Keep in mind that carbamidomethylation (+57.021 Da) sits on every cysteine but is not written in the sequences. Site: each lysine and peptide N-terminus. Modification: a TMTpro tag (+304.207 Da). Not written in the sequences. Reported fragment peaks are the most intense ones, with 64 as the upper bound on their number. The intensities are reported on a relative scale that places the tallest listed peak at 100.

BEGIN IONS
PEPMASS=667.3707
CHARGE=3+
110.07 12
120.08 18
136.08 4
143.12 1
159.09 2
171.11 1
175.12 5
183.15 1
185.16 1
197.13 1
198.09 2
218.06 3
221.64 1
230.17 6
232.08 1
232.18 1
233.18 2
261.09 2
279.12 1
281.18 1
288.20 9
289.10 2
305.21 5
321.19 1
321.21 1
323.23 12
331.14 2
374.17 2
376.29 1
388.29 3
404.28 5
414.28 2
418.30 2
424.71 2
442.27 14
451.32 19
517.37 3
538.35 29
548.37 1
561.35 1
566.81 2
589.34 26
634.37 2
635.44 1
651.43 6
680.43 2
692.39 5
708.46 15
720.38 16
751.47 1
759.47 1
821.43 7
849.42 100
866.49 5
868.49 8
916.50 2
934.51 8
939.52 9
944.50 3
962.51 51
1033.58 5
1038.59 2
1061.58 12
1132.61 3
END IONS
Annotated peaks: y1+ +K at 451.32, y2+ +S at 538.35, y3+ +L at 651.43, y4+ +G at 708.46, y5+ +C at 868.49, y6+ +A at 939.52, y7+ +V at 1038.59, b1+ +H at 442.27, b1++ at 221.64, b2+ +F at 589.34, b3+ +M at 720.38, b4+ +E at 849.42, b5+ +L at 962.51, b6+ +V at 1061.58, b7+ +A at 1132.61, b7++ at 566.81, b5-H2O+ at 944.50, a1+ at 414.28, a2+ at 561.35, a3+ at 692.39, a4+ at 821.43, a5+ at 934.51, a6+ at 1033.58, internal VA-CO at 143.12, internal VA at 171.11, internal CG at 218.06, internal AC at 232.08, internal ME at 261.09, internal FM at 279.12, internal ACG at 289.10, internal VAC at 331.14, internal MEL at 374.17, imm H at 110.07, imm F at 120.08, cleaved tag at 305.21
Interpretation: HFMELVACGLSK [0.99]
Molecular formula: C77[13C]14H148N18[15N]4O23S2 | Error: +1.1 ppm | Share of listed intensity explained: 83% | Cleavages seen: 11 of 11 | Protein's organism: Python bivittatus | Order not shown by the fragments: none

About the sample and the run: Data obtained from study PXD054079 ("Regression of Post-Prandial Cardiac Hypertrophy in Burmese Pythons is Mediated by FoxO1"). Taxonomy: Python bivittatus. Sample details: material: heart ventricle tissue; mixed: pooled feeding timepoints (TMT multiplex). The protease here was trypsin. Acquired on Q Exactive HF-X. Fragments with a clear isotope pattern were recalculated as singly charged ions.